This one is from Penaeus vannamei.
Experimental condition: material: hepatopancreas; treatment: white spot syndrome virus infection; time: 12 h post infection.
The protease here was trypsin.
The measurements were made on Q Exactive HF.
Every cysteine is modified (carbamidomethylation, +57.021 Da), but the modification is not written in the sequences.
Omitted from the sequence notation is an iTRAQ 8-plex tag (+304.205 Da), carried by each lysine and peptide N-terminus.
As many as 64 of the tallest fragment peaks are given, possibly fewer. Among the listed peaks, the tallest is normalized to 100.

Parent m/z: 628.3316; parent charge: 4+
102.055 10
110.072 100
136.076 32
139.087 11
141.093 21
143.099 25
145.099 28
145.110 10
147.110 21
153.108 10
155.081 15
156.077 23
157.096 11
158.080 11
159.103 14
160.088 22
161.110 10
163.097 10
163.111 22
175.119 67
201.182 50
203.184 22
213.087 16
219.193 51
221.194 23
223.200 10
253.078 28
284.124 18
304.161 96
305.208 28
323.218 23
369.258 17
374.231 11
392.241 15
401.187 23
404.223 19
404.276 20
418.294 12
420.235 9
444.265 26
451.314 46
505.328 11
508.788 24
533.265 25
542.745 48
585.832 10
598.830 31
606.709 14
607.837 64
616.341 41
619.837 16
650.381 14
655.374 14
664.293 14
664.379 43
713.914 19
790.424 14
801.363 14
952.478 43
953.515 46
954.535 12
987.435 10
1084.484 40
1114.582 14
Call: TLRPDEPTLVPGEHMEGTAR [almost certain, 98%]
Molecular formula: C100[13C]7H176N31[15N]O35S | Monoisotopic mass: 2509.2902 Da | Bonds covered: 11 of 19 | Species: Penaeus vannamei | Precursor neutral mass: 2509.297 Da | Stretches of unproven order: T1-D5, P7-T8, G12-E13, G17-A19
Peak assignments:
102.055 10 imm. E
110.072 100 imm. H
136.076 32 n/a
139.087 11 n/a
141.093 21 n/a
143.099 25 n/a
145.099 28 n/a
145.110 10 n/a
147.110 21 n/a
153.108 10 n/a
155.081 15 n/a
156.077 23 n/a
157.096 11 n/a
158.080 11 n/a
159.103 14 n/a
160.088 22 n/a
161.110 10 n/a
163.097 10 n/a
163.111 22 n/a
175.119 67 y1
201.182 50 n/a
203.184 22 n/a
213.087 16 n/a
219.193 51 n/a
221.194 23 n/a
223.200 10 n/a
253.078 28 n/a
284.124 18 int. PGE
304.161 96 n/a
305.208 28 n/a
323.218 23 n/a
369.258 17 n/a
374.231 11 n/a
392.241 15 n/a
401.187 23 y7^2+
404.223 19 y4
404.276 20 n/a
418.294 12 n/a
420.235 9 n/a
444.265 26 b5^2+
451.314 46 n/a
505.328 11 n/a
508.788 24 b6^2+
533.265 25 y5
542.745 48 y10^2+
585.832 10 n/a
598.830 31 b8-H2O^2+
606.709 14 n/a
607.837 64 b8^2+
616.341 41 b14^3+
619.837 16 n/a
650.381 14 n/a
655.374 14 b9-H2O^2+
664.293 14 n/a
664.379 43 b9^2+
713.914 19 b10^2+
790.424 14 n/a
801.363 14 y7
952.478 43 n/a
953.515 46 n/a
954.535 12 n/a
987.435 10 y9
1084.484 40 y10
1114.582 14 n/a